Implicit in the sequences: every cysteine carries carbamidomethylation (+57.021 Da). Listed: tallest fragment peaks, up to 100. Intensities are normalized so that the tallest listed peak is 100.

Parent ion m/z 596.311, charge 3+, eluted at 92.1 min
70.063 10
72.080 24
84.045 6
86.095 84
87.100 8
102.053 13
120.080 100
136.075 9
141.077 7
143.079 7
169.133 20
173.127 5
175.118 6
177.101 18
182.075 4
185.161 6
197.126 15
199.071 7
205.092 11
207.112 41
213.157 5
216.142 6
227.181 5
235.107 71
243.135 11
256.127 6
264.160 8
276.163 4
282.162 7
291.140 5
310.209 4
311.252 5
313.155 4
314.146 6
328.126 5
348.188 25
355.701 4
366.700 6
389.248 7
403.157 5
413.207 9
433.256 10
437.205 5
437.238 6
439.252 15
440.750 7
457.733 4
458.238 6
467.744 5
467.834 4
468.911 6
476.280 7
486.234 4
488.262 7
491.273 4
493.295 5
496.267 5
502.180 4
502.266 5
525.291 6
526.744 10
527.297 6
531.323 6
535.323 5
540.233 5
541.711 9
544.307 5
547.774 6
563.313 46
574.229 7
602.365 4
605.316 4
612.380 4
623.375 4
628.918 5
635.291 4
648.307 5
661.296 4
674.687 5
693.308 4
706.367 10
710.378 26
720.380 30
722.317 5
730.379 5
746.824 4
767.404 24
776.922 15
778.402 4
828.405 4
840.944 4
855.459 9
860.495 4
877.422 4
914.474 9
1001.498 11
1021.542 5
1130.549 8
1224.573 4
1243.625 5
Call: AYLPVIESFGFSSTLR
Estimated confidence: highly likely
Not ruled out: n/a
Modified residues: none | Calculated mass: 1785.9301 Da | Explained intensity: 64% | Backbone bonds with an ion: 12 of 15 | Stretches of unproven order: A1-Y2, P4-V5, T14-L15
Fragment annotation:
ion	m/z
P immonium	70.063
V immonium	72.080
E-H2O immonium	84.045
L/I immonium	86.095
L/I immonium+i	87.100
E immonium	102.053
F immonium	120.080
Y immonium	136.075
int(PV-CO)	169.133
y1	175.118
int(PV)	197.126
a2	207.112
int(VI)	213.157
b2	235.107
int(IE)	243.135
y5^2	282.162
int(LPV)	310.209
b3	348.188
y6^2	355.701
y3	389.248
int(PVIE)	439.252
y8^2	457.733
y4	476.280
b5	544.307
y5	563.313
y6	710.378
y13^2	720.380
y7	767.404
y14^2	776.922
b8-H2O	855.459
y8	914.474
y9	1001.498
y10	1130.549
y11	1243.625

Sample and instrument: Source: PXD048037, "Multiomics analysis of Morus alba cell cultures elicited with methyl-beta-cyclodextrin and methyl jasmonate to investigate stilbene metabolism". This sample is of Morus alba origin. Conditions of this sample: material: suspension culture cells; extract: total protein, phenol extraction, tryptic digest. The peptides result from digestion with trypsin. Mass spectrometer 6550 iFunnel Q-TOF LC/MS, fragmentation CID.